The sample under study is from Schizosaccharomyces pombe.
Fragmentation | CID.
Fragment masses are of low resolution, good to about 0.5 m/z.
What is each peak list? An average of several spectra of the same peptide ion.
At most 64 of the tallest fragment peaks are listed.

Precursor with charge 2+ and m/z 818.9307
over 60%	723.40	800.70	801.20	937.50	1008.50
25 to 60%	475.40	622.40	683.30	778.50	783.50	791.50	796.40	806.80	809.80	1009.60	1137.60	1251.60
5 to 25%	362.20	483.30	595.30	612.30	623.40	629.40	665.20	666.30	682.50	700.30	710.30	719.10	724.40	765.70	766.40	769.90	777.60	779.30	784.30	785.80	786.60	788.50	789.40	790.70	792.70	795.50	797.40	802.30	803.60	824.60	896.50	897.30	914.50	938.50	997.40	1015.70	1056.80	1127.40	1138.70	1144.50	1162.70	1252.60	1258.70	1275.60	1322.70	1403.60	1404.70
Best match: LSNANEALTTFLQSK
Match probability: 99%
Competing matches: none in contention
Elemental formula: C71H117N19O25
Matched intensity: 58%
Protein match: Probable lysophospholipase 2 (plb2, Q9UTH5)
Species: Schizosaccharomyces pombe
Peak assignments: 362.20 [y3+ +QSK], 475.40 [y4+ +L], 622.40 [y5+ +F], 723.40 [y6+ +T], 937.50 [y8+ +LT], 1008.50 [y9+ +A], 1137.60 [y10+ +E], 1251.60 [y11+ +N], 1322.70 [y12+ +A], 719.10 [y13++ +N], 629.40 [b6+], 700.30 [b7+ +A], 914.50 [b9+ +LT], 1162.70 [b11+ +TF], 1275.60 [b12+ +L], 1403.60 [b13+ +Q], 483.30 [b5-NH3+], 612.30 [b6-NH3+], 683.30 [b7-NH3+], 796.40 [b8-NH3+], 896.50 [b9-H2O+], 997.40 [b10-H2O+], 1144.50 [b11-H2O+], 1258.70 [b12-NH3+], 809.80 [prec-H2O++], 623.40 [y5+ iso1], 724.40 [y6+ iso1], 797.40 [b8-NH3+ iso1], 938.50 [y8+ iso1], 1009.60 [y9+ iso1], 1138.70 [y10+ iso1], 1252.60 [y11+ iso1], 1404.70 [b13+ iso1]